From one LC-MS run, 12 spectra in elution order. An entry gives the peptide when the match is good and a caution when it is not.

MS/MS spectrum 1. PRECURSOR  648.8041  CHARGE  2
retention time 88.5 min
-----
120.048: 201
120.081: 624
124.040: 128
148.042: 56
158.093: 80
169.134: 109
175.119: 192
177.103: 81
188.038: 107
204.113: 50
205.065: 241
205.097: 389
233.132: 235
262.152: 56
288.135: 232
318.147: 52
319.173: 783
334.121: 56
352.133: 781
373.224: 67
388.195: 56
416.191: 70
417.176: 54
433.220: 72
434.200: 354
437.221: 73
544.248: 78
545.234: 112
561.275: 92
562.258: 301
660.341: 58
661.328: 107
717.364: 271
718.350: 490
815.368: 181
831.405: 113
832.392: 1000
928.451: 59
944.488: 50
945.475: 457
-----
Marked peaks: none made
Assignment: none found

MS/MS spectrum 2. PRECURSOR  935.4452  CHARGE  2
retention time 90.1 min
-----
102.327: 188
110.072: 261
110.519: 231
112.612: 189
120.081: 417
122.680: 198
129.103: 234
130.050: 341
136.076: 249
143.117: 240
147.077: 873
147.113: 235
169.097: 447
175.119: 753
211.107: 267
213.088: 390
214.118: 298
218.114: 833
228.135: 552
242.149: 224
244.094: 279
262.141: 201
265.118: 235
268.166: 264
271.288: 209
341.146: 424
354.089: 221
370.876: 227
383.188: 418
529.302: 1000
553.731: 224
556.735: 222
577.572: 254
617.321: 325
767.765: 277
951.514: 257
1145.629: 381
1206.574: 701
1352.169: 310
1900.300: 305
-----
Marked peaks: none made
Assignment: unidentified

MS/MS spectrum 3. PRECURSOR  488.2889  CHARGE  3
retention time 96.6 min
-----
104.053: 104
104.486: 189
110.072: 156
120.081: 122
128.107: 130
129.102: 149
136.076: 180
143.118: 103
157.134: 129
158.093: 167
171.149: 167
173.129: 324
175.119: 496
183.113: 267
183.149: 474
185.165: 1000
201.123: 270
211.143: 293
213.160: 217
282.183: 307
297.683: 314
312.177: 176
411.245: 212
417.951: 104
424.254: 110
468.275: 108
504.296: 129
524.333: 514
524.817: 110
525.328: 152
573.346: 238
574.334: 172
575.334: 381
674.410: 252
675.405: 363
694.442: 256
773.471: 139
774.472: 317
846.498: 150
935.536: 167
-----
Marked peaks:
- y1 +R, 175.119
- y2 +H, 312.177
- y9, 935.536
- y9^2, 468.275
- y1-NH3, 158.093
- imm(H), 110.072
Assignment: SGKVRPIAVTAAHR (35%); or other (65%)

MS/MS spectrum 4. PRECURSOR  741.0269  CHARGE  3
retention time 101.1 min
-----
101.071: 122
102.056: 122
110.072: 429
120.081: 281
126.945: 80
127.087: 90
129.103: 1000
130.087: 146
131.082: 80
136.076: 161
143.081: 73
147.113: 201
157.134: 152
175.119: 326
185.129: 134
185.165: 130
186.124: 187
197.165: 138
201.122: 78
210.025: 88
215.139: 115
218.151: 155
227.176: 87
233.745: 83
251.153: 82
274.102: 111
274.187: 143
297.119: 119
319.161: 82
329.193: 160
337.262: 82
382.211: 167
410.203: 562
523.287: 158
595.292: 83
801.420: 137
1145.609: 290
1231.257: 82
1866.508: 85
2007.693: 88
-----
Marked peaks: none made
Assignment: unknown

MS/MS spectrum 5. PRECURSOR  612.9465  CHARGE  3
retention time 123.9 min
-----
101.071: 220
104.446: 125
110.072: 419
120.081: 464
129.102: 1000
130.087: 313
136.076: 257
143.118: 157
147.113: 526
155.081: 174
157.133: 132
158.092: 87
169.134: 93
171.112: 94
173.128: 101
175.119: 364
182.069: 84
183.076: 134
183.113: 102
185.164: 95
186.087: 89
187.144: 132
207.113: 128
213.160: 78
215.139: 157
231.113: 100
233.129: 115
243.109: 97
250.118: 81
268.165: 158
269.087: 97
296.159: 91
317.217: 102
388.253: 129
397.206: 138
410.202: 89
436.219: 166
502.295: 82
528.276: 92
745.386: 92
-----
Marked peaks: none made
Assignment: unidentified

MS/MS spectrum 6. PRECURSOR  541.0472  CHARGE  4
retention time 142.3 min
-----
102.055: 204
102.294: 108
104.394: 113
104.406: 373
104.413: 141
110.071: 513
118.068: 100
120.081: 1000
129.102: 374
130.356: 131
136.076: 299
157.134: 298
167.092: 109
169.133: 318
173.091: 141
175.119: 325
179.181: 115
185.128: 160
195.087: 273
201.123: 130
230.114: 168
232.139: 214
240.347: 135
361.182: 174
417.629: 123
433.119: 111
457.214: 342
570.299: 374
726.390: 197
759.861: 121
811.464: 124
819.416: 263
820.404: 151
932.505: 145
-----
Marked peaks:
- y1 +R, 175.119
- y7, 819.416
- y8 +L, 932.505
- b4, 457.214
- b5 +L, 570.299
- b7 +VG, 726.390
- internal GH-CO, 167.092
- internal GH, 195.087
- imm(H), 110.071
- imm(F), 120.081
Assignment: RDANLVGLPVGHLFGTHTTR (90%)
Chemical formula: C95H153N31O27
Calculated monoisotopic mass: 2160.1552 Da
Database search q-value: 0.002
Source protein: LysR substrate-binding domain protein (L490_3507, A0ABR4RK61)
Organism: Bordetella bronchiseptica
Residues the ladder does not order: R1-N4, V6-G7, L8-H12, F14-T19

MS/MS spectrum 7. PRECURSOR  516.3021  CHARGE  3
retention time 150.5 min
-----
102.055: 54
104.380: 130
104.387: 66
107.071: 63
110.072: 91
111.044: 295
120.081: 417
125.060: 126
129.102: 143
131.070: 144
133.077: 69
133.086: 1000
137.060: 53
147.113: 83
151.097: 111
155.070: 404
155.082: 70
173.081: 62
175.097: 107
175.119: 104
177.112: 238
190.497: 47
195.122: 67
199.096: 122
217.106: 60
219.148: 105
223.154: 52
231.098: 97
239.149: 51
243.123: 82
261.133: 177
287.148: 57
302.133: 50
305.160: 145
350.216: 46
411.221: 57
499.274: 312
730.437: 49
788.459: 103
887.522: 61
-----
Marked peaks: none made
Assignment: unknown

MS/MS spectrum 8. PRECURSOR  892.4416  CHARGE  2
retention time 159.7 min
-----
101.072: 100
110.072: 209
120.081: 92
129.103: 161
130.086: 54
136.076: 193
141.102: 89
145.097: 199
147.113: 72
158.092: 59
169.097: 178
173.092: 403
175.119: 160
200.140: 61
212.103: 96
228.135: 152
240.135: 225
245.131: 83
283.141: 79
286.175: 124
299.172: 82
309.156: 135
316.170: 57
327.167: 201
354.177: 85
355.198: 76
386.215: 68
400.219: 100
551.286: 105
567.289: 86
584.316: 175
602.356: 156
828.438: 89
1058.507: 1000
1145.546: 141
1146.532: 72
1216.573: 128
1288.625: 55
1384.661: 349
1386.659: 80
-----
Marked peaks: none made
Assignment: none found

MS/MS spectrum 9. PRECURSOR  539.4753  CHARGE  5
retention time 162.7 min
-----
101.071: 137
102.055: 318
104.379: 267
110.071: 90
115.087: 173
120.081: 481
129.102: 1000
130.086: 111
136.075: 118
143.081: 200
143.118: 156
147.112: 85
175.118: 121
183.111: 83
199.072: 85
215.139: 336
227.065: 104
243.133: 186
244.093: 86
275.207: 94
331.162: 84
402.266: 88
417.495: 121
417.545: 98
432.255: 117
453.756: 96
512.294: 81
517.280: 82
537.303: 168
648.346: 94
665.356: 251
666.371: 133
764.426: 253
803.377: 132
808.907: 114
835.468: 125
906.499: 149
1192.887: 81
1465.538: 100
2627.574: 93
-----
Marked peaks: none made
Assignment: no confident match

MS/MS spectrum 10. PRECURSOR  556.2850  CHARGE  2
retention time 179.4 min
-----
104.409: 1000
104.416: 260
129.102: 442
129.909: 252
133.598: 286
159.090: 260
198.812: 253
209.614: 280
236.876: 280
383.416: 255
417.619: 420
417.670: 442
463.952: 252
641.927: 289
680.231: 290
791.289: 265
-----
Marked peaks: none made
Assignment: KDHPLM[+15.9949]AQR (50%); or other (50%)

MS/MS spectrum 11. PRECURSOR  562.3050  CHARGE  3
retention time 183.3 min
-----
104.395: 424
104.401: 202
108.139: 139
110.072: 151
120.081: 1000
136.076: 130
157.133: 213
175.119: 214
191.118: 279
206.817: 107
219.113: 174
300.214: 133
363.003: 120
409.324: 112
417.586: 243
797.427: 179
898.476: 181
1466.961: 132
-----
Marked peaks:
- y1 +R, 175.119
- y7, 797.427
- y8 +T, 898.476
- b2 +FA, 219.113
- a2, 191.118
- imm(H), 110.072
- imm(F), 120.081
Assignment: FALGSPTLTSVLHADR (90%)
Chemical formula: C75H121N21O23
Calculated monoisotopic mass: 1683.8944 Da
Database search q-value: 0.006
Source protein: Outer membrane protein assembly factor BamE (bamE, A0ABR4RLU6)
Organism: Bordetella bronchiseptica
Residues the ladder does not order: F1-A2, L3-L8, S10-D15

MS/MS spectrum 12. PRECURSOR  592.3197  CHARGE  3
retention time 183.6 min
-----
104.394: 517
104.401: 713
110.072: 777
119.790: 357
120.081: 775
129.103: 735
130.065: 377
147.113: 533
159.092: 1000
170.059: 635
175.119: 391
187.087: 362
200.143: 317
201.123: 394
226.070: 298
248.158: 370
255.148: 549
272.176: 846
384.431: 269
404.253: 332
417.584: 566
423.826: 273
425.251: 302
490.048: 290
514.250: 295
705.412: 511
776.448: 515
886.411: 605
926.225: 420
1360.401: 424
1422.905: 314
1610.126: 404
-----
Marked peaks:
- y1 +K, 147.113
- y2 +T, 248.158
- y4 +GV, 404.253
- y7 +TSL, 705.412
- y8 +A, 776.448
- b5, 514.250
- b9, 886.411
- y1-H2O, 129.103
- b2-H2O, 187.087
- imm(H), 110.072
- imm(F), 120.081
Assignment: GFHATSLGDIATSLGVTK (90%)
Chemical formula: C78H127N21O26
Calculated monoisotopic mass: 1773.9261 Da
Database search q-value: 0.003
Source protein: Transcriptional regulator, TetR family (L490_4523, A0ABR4RLB1)
Organism: Bordetella bronchiseptica
Residues the ladder does not order: G1-T5, S6-D9, T12-L14, G15-V16

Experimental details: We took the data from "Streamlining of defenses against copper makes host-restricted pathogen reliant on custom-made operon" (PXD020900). The sample comes from Bordetella bronchiseptica. Sample conditions: material: cells; medium: Stainer-Scholte medium. The proteins had been digested by trypsin. MS instrument: Q Exactive.